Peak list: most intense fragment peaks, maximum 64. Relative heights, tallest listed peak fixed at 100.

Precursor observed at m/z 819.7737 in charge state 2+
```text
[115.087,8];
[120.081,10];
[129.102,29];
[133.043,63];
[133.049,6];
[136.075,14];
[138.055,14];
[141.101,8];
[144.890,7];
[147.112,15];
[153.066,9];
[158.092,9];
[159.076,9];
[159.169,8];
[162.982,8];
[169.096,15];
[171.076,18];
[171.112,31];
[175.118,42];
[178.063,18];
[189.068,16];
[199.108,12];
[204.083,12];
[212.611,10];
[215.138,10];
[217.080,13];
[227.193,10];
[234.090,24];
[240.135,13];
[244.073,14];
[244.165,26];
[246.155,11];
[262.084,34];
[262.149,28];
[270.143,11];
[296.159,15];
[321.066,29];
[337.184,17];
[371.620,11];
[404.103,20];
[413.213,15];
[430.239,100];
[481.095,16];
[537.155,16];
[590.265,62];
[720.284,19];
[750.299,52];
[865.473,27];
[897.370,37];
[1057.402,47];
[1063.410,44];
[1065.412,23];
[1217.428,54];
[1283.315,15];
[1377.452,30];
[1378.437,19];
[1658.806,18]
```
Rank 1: C[Carbamidomethyl]TC[Carbamidomethyl]C[Carbamidomethyl]C[Carbamidomethyl]FC[Carbamidomethyl]C[Carbamidomethyl]PSAR - 0.99
Precursor mass error: -0.4 ppm; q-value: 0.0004; Protein match: Phospholipid scramblase 4 (PLSCR4, Q9NRQ2); Precursor neutral mass: 1637.533 Da
Explained peaks: y1 (175.118) | y2 (246.155) | y4 (430.239) | y5 (590.265) | y6 (750.299) | y7 (897.370) | y8 (1057.402) | y9 (1217.428) | y10 (1377.452) | b2 (262.084) | y1-NH3 (158.092) | y4-NH3 (413.213) | b2-H2O (244.073) | b3-H2O (404.103) | a1 (133.043) | a2 (234.090) | SA internal (159.076) | C[Carbamidomethyl]C[Carbamidomethyl] internal (321.066) | C[Carbamidomethyl]C[Carbamidomethyl]C[Carbamidomethyl] internal (481.095) | immonium F (120.081)

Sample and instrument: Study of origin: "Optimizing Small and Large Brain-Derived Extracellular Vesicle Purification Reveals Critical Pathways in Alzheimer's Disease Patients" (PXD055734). organism=Homo sapiens. Digested with trypsin. The mass spectrometer used was Q Exactive, with HCD as the fragmentation method.